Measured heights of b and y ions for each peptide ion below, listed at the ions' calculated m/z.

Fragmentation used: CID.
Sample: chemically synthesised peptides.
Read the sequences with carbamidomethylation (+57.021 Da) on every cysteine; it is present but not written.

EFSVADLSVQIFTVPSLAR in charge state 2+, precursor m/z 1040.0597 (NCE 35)
359.240  2 y3+
364.150  1 b3+
446.272  4 y4+
463.219  3 b4+
502.300  4 y9++
534.256  1 b5+
543.325  100 y5+
566.330  5 y10++
642.393  23 y6+
649.283  9 b6+
659.380  5 y12++
743.441  25 y7+
762.367  15 b7+
773.435  7 y14++
849.399  8 b8+
858.488  11 y16++
890.509  34 y8+
948.467  14 b9+
975.538  24 y18++
1003.594  33 y9+
1076.526  5 b10+
1131.652  32 y10+
1189.610  11 b11+
1230.720  4 y11+
1317.753  11 y12+
1336.678  18 b12+
1430.837  3 y13+
1437.726  7 b13+
1536.794  17 b14+
1545.864  2 y14+
1715.969  1 y16+
1833.963  3 b17+
1905.000  3 b18+

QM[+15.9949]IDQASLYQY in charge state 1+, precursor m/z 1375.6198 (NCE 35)
389.185  1 b3+
473.203  2 y3+
504.212  15 b4+
586.287  4 y4+
632.271  13 b5+
673.319  13 y5+
703.308  20 b6+
744.356  6 y6+
790.340  17 b7+
872.415  17 y7+
903.424  69 b8+
987.442  9 y8+
1066.487  97 b9+
1100.526  11 y9+
1194.546  100 b10+
1247.561  2 y10+

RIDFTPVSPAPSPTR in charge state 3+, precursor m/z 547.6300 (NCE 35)
175.119  1 y1+
187.113  1 y3++
193.113  1 b3++
230.629  1 y4++
266.648  2 b4++
270.192  1 b2+
276.167  1 y2+
279.156  24 y5++
314.674  2 y6++
317.171  1 b5++
363.201  4 y7++
373.219  5 y3+
385.219  2 b3+
456.251  1 y9++
458.748  1 b8++
507.274  14 b9++
532.288  4 b4+
542.793  1 b10++
557.304  100 y5+
591.319  2 b11++
628.341  12 y6+
628.835  12 y12++
633.336  29 b5+
683.362  1 b13++
686.349  1 y13++
725.394  57 y7+
730.388  1 b6+
733.886  1 b14++
812.426  17 y8+
829.457  46 b7+
911.495  1 y9+
916.489  54 b8+
1008.547  1 y10+
1013.541  1 b9+
1084.579  7 b10+
1268.663  1 b12+

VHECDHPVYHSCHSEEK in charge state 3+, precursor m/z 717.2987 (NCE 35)
237.135  14 b2+
276.155  5 y2+
366.177  7 b3+
389.650  1 b6++
395.163  1 y6++
405.198  2 y3+
438.679  2 y7++
487.711  6 b8++
492.230  4 y4+
507.209  4 y8++
526.208  1 b4+
569.243  5 b9++
588.741  6 y9++
629.289  4 y5+
637.772  8 b10++
638.275  8 y10++
641.235  28 b5+
681.288  4 b11++
686.801  30 y11++
755.331  54 y12++
761.304  1 b12++
778.294  15 b6+
789.320  3 y6+
812.844  5 y13++
829.833  3 b13++
873.349  2 b14++
875.346  3 b7+
876.352  14 y7+
892.859  24 y14++
937.870  24 b15++
957.381  100 y15++
974.415  3 b8+
1002.392  16 b16++
1013.411  5 y8+
1137.478  3 b9+
1176.474  8 y9+
1274.537  1 b10+
1275.542  3 y10+
1372.595  2 y11+
1509.654  1 y12+

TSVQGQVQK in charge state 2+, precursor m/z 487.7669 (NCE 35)
147.113  6 y1+
189.087  4 b2+
275.171  2 y2+
280.164  1 y5++
288.155  12 b3+
344.193  3 y6++
374.240  1 y3+
393.727  1 y7++
416.214  100 b4+
437.243  1 y8++
473.235  4 b5+
502.298  2 y4+
559.320  17 y5+
601.294  2 b6+
687.378  1 y6+
700.362  2 b7+
786.447  1 y7+
828.421  36 b8+

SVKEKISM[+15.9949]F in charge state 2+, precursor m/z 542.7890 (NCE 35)
166.086  4 y1+
187.108  7 b2+
313.122  7 y2+
315.203  3 b3+
321.170  1 y5++
343.216  2 b6++
400.154  12 y3+
444.245  12 b4+
449.739  100 y7++
460.250  28 b8++
499.273  8 y8++
513.238  9 y4+
572.340  6 b5+
641.333  15 y5+
685.424  15 b6+
770.375  38 y6+
772.456  6 b7+
898.470  33 y7+
919.492  2 b8+
997.539  1 y8+

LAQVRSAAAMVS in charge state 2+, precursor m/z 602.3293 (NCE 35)
185.128  1 b2+
205.118  4 y2+
313.187  2 b3+
328.198  1 b6++
336.159  5 y3+
399.235  1 b8++
407.196  2 y4+
412.255  1 b4+
434.754  5 b9++
446.239  1 y9++
478.233  3 y5+
500.274  54 b10++
510.269  2 y10++
549.808  100 b11++
568.357  3 b5+
636.302  1 y7+
655.389  1 b6+
726.426  5 b7+
792.403  2 y8+
797.463  9 b8+
868.500  17 b9+
891.472  1 y9+
999.540  26 b10+
1019.530  1 y10+
1098.609  1 b11+

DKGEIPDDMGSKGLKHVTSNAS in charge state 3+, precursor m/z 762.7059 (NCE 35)
244.129  5 b2+
272.142  1 b5++
291.130  1 y3+
301.151  1 b3+
358.172  1 y7++
378.162  2 y4+
378.182  2 b7++
422.220  1 y8++
430.193  4 b4+
479.210  4 y5+
501.216  1 b9++
507.272  5 y10++
543.277  23 b5+
571.320  6 y11++
573.243  3 b11++
578.278  3 y6+
637.290  8 b12++
640.330  14 b6+
643.347  6 y13++
665.801  8 b13++
708.867  48 y14++
715.337  20 y7+
722.343  47 b14++
755.357  29 b7+
786.390  11 b15++
843.432  6 y8+
870.384  19 b8+
872.420  92 y17++
954.978  9 b18++
956.516  9 y9+
993.483  11 y19++
998.494  8 b19++
1001.424  2 b9+
1013.537  26 y10+
1021.994  100 y20++
1055.515  5 b20++
1058.446  1 b10+
1141.632  1 y11+
1145.478  2 b11+
1228.664  1 y12+
1273.573  2 b12+
1285.686  1 y13+
1330.594  1 b13+
1416.726  1 y14+
1443.678  1 b14+
1531.753  1 y15+
1571.773  1 b15+
1743.833  1 y17+

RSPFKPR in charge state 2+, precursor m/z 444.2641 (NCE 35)
175.119  19 y1+
244.140  6 b2+
272.172  4 y2+
274.171  2 y4++
308.682  14 b5++
341.193  3 b3+
357.208  9 b6++
366.214  100 y6++
400.267  23 y3+
488.262  4 b4+
547.335  2 y4+
616.357  11 b5+
644.388  17 y5+
713.409  12 b6+
731.420  25 y6+

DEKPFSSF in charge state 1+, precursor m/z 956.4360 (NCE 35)
340.150  2 y3+
373.172  2 b3+
470.225  2 b4+
487.219  1 y4+
584.271  100 y5+
617.293  8 b5+
704.325  16 b6+
712.366  19 y6+
791.357  40 b7+
841.409  51 y7+

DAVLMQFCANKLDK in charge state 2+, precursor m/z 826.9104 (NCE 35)
262.140  12 y2+
286.140  36 b3+
375.224  18 y3+
399.224  21 b4+
498.253  5 y8++
503.319  10 y4+
530.264  16 b5+
562.282  9 y9++
617.362  26 y5+
627.802  29 y10++
639.802  5 b11++
658.323  9 b6+
684.344  100 y11++
688.399  25 y6+
696.344  5 b12++
733.878  63 y12++
753.858  11 b13++
769.397  51 y13++
805.391  43 b7+
848.429  54 y7+
965.422  5 b8+
995.498  96 y8+
1036.459  9 b9+
1123.556  68 y9+
1150.502  10 b10+
1254.597  83 y10+
1278.597  11 b11+
1367.681  29 y11+
1391.681  36 b12+
1466.749  2 y12+
1506.708  42 b13+
1537.786  1 y13+

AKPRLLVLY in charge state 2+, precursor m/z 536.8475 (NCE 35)
182.081  9 y1+
200.139  10 b2+
227.150  1 b4++
295.165  20 y2+
297.192  1 b3+
340.234  1 b6++
389.769  7 b7++
394.234  3 y3+
437.281  6 y7++
446.311  100 b8++
453.293  2 b4+
501.329  1 y8++
507.318  1 y4+
566.377  1 b5+
620.402  1 y5+
679.461  13 b6+
776.503  1 y6+
778.530  30 b7+
873.556  60 y7+
891.614  13 b8+